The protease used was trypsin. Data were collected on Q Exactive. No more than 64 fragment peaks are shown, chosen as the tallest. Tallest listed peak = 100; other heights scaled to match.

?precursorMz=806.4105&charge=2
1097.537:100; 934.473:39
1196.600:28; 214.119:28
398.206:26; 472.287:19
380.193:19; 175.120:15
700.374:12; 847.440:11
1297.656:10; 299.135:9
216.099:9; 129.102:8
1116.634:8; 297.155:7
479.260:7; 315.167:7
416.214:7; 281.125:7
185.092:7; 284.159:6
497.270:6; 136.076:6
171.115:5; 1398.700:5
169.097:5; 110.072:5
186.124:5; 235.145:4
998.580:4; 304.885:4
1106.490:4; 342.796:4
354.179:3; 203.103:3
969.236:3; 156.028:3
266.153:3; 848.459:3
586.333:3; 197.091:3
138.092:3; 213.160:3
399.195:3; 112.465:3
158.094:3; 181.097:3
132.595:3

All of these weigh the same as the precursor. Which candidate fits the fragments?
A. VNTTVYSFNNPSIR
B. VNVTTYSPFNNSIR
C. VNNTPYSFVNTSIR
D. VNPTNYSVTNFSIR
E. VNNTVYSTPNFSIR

It is A, VNTTVYSFNNPSIR. The number of matched b and y ions is 13 for A, 6 for B, 3 for C, 3 for D and 3 for E.

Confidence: secure
Interpreted peaks: 1097.537 is y9 | 934.473 is y8 | 1196.600 is y10 | 214.119 is b2 | 398.206 is b4-H2O | 472.287 is y4 | 175.120 is y1 | 700.374 is y6 | 847.440 is y7 | 1297.656 is y11 | 299.135 is int(NPS) | 216.099 is int(NT) | 297.155 is b3-H2O | 315.167 is b3 | 416.214 is b4 | 281.125 is int(NPS-H2O) | 185.092 is int(PS) | 497.270 is b5-H2O | 136.076 is imm. Y | 1398.700 is y12 | 186.124 is a2 | 203.103 is int(TT) | 586.333 is y5 | 197.091 is b2-NH3 | 158.094 is y1-NH3